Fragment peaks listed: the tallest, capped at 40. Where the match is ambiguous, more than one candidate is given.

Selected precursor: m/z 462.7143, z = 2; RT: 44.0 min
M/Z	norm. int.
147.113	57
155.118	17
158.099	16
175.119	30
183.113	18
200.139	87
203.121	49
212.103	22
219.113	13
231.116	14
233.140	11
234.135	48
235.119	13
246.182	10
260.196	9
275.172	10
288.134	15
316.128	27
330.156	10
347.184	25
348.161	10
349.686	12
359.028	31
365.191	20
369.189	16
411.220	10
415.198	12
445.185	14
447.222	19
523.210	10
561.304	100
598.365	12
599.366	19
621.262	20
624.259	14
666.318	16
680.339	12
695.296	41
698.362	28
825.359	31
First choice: VGFGQ(deam)C(cam)AGK, probability 55%
What each peak is: 147.113 = y1, 825.359 = y8, 621.262 = y6, 275.172 = y3

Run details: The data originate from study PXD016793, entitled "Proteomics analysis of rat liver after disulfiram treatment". organism=Rattus norvegicus. Sample details: strain: Sprague-Dawley; material: liver; treatment: none (standard diet alone); dose: 0 mg/kg body weight; medium: standard diet; time: 12 weeks. The protein sample was treated with trypsin for digestion. Spectra from Q Exactive, fragmentation method HCD.